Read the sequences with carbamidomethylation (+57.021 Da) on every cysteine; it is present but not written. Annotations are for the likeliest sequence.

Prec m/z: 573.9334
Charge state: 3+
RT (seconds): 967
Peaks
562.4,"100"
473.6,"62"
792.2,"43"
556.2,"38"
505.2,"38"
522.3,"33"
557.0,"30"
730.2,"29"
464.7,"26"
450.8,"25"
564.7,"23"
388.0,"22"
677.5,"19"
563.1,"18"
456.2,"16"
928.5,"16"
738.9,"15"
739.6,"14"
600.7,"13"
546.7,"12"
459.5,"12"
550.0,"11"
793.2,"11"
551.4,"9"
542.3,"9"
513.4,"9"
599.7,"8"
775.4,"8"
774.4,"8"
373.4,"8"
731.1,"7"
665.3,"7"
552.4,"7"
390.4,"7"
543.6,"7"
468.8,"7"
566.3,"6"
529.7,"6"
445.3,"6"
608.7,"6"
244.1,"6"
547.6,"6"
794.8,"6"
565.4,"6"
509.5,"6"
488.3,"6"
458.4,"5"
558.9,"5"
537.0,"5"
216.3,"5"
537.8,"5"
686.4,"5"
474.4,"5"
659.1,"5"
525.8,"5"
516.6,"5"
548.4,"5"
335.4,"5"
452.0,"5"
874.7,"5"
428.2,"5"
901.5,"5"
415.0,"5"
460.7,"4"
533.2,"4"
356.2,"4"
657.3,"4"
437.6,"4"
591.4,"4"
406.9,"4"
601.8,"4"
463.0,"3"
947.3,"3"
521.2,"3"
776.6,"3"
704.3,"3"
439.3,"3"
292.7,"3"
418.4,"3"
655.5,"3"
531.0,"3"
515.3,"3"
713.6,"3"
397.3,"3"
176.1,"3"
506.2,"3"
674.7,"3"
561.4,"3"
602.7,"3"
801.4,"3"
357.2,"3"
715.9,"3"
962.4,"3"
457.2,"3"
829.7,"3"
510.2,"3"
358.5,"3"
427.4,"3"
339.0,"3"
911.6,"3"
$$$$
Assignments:
* 244.1 = b2
* 388.0 = y7-18^2
* 390.4 = y3
* 464.7 = b8^2
* 505.2 = y4
* 506.2 = y4 iso1
* 513.4 = b9-18^2
* 522.3 = b9^2
* 599.7 = b11-18^2 or b11-17^2
* 677.5 = y6
* 738.9 = y13^2
* 792.2 = y7
* 793.2 = y7 iso1
* 928.5 = b8
ID: NEEKVDNVDTADNTR [0.99]
Modified residues: none
Formula: C67H110N22O31
Calculated monoisotopic mass: 1718.7707 Da
Error: +4.4 ppm
Bond coverage: 5 of 14
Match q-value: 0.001

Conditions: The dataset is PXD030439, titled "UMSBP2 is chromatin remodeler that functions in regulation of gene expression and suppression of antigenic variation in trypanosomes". Origin (species): Trypanosoma brucei. Experimental condition: material: cell lysate; treatment: affinity pull-down with TbUMSBP2 bait; extract: high-salt eluate, SDS-PAGE gel band, tryptic digest. Protease: trypsin. Note that the data were acquired on LTQ Orbitrap with CID fragmentation. Expect fragment mass errors of up to 0.5 m/z.